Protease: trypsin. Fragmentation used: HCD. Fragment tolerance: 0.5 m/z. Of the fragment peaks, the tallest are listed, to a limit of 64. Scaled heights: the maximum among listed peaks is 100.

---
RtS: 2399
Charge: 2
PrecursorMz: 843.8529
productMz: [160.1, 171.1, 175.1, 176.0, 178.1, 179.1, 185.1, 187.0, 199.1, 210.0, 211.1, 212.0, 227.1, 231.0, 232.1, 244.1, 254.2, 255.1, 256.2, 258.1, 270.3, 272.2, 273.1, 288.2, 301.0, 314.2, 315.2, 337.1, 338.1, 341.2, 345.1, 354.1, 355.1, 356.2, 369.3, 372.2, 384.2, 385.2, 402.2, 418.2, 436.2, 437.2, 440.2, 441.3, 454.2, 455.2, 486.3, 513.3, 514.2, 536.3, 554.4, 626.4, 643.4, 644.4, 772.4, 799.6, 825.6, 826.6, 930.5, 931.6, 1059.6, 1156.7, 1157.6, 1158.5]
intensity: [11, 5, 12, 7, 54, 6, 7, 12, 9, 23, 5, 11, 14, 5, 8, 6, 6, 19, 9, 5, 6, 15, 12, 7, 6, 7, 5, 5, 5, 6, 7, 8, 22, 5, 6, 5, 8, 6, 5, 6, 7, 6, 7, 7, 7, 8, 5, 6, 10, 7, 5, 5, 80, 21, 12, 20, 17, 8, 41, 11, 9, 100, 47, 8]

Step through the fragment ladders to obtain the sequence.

Precursor m/z = 843.8529, charge = 2+, neutral mass = 1685.691 Da.

We read the y series from the C-terminus, starting from water plus a proton (19.018):
y1 175.1: +156.1 = R
y2 232.1: +57.0 = G
y3 418.2: +186.1 = W
y5 643.4: +225.2 = a gap that may be K/Q + P (this step gives no order)
y6 772.4: +129.0 = E
y8 930.5: +158.1 = a gap that may be A + S, or G + T (this step gives no order)
y9 1059.6: +129.1 = E
y10 1156.7: +97.1 = P
Interval from the last y ion to the full peptide (MH+): 530.0 = a gap (residues unknown)

The b ladder begins at 1.007 (a proton) and is read from the N-terminus:
b2 231.0: +230.0 = a gap that may be D + D, or E + T, or M + V (this step gives no order)
b3 288.2: +57.2 = G
b4 345.1: +56.9 = G
b5 402.2: +57.1 = G

b 402.2 plus y 1156.7 differs from the neutral mass plus two protons by 128.8 = E

These steps get as far as [230.0]GGGEPE[158.1]E[225.2]WGR, leaving the gaps open.

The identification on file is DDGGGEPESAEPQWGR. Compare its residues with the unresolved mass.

DD accounts for the 230.0 gap (calc. 230.054).
SA accounts for the 158.1 gap (calc. 158.069).
PQ accounts for the 225.2 gap (calc. 225.111).
The whole peptide comes to 1685.692 Da, against 1685.691 measured.

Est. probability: 0.99
Fragment matches: y1 at 175.1 | b2 at 231.0 | y2 at 232.1 | b3-18 at 270.3 | b3 at 288.2 | b4 at 345.1 | b5-18 at 384.2 | b5 at 402.2 | y3 at 418.2 | b6-18 at 513.3 | b6-17 at 514.2 | y5-17 at 626.4 | y5 at 643.4 | y5 iso1 at 644.4 | y6 at 772.4 | y8 at 930.5 | y8 iso1 at 931.6 | y9 at 1059.6 | y10 at 1156.7 | y10 iso1 at 1157.6